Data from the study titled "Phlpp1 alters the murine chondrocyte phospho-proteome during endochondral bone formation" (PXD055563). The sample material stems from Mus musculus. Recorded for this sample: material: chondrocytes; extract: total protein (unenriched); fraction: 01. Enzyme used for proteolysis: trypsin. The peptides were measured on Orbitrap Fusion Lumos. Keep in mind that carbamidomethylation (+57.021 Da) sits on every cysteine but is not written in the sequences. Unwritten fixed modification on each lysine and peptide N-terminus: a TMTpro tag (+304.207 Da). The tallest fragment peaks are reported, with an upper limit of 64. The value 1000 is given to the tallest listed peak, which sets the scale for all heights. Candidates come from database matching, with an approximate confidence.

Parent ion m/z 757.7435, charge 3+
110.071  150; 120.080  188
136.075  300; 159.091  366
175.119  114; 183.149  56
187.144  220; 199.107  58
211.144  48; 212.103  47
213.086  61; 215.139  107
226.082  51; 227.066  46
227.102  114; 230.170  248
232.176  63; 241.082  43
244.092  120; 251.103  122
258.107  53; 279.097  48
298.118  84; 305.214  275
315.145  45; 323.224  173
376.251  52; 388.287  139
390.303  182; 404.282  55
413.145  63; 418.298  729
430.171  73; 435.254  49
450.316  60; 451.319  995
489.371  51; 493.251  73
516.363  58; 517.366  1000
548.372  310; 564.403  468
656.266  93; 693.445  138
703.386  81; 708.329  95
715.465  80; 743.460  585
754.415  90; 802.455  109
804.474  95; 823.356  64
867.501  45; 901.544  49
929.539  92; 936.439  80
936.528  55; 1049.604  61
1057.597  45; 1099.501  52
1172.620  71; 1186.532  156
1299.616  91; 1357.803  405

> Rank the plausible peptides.
  IVPEWQDYDQEIK (confidence 0.99)

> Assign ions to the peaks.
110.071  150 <?>; 120.080  188 <?>
136.075  300 <imm. Y>; 159.091  366 <imm. W>
175.119  114 <?>; 183.149  56 <?>
187.144  220 <?>; 199.107  58 <int(PE-CO)>
211.144  48 <?>; 212.103  47 <?>
213.086  61 <?>; 215.139  107 <?>
226.082  51 <?>; 227.066  46 <?>
227.102  114 <int(PE)>; 230.170  248 <?>
232.176  63 <?>; 241.082  43 <?>
244.092  120 <int(QD)>; 251.103  122 <int(DY-CO)>
258.107  53 <int(QE)>; 279.097  48 <int(DY)>
298.118  84 <?>; 305.214  275 <cleaved tag>
315.145  45 <int(WQ)>; 323.224  173 <?>
376.251  52 <?>; 388.287  139 <?>
390.303  182 <a1>; 404.282  55 <?>
413.145  63 <?>; 418.298  729 <b1>
430.171  73 <int(WQD)>; 435.254  49 <?>
450.316  60 <?>; 451.319  995 <y1>
489.371  51 <a2>; 493.251  73 <?>
516.363  58 <?>; 517.366  1000 <b2>
548.372  310 <?>; 564.403  468 <y2>
656.266  93 <int(PEWQD)>; 693.445  138 <y3>
703.386  81 <?>; 708.329  95 <?>
715.465  80 <a4>; 743.460  585 <b4>
754.415  90 <?>; 802.455  109 <?>
804.474  95 <y4-NH3>; 823.356  64 <?>
867.501  45 <?>; 901.544  49 <a5>
929.539  92 <b5>; 936.439  80 <?>
936.528  55 <y5>; 1049.604  61 <?>
1057.597  45 <b6>; 1099.501  52 <?>
1172.620  71 <b7>; 1186.532  156 <?>
1299.616  91 <?>; 1357.803  405 <?>

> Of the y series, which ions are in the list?
y1, y2, y3 and y5.